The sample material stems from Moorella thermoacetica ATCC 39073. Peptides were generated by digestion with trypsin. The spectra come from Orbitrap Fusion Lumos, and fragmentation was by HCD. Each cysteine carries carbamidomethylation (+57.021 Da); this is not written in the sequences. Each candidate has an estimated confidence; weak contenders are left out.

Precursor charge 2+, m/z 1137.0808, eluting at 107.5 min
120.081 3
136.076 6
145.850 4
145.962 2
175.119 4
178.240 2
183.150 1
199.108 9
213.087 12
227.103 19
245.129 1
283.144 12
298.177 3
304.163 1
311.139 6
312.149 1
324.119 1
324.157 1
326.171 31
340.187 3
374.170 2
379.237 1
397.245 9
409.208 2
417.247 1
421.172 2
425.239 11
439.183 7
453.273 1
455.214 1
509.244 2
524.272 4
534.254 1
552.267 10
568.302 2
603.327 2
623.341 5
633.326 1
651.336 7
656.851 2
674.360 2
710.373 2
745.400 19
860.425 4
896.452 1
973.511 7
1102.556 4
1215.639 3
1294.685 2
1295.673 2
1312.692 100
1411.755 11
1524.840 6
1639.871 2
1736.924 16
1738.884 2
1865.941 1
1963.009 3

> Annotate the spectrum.
175.119: y1+ +R
304.163: y2+ +E
417.247: y3+ +I
603.327: y4+ +W
674.360: y5+ +A
745.400: y6+ +A
860.425: y7+ +D
973.511: y8+ +I
1102.556: y9+ +E
1215.639: y10+ +L
1312.692: y11+ +P
656.851: y11++
1411.755: y12+ +V
1524.840: y13+ +L
1639.871: y14+ +D
1736.924: y15+ +P
1865.941: y16+ +E
1963.009: y17+ +P
311.139: b2+ +YF
1294.685: y11-H2O+
1295.673: y11-NH3+
283.144: a2+
199.108: int. PE-CO
213.087: int. PD
227.103: int. PE
245.129: int. FP
324.157: int. PEP
326.171: int. PDL
340.187: int. PLE
374.170: int. FPE
425.239: int. PDLV
439.183: int. PEPD
453.273: int. PLEI
455.214: int. EPDL
552.267: int. PEPDL
568.302: int. PLEID
651.336: int. PEPDLV
120.081: F immonium
136.076: Y immonium

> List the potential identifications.
#1 YFPEPDLVPLEIDAAWIER (prob. 99%)

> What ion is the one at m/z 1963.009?
m/z 1963.009 is assigned as y17+, that is, the last 17 residues (PEPDLVPLEIDAAWIER), charge 1+.

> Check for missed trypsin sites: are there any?
Missed sites: 0.

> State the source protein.
Aspartyl/glutamyl-tRNA(Asn/Gln) amidotransferase subunit B (gatB, Q2RGY5), residues 273 to 291 (shared; other genes: 1).

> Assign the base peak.
Ion y11+ is the peak at m/z 1312.692: the last 11 residues (PLEIDAAWIER), charge 1+.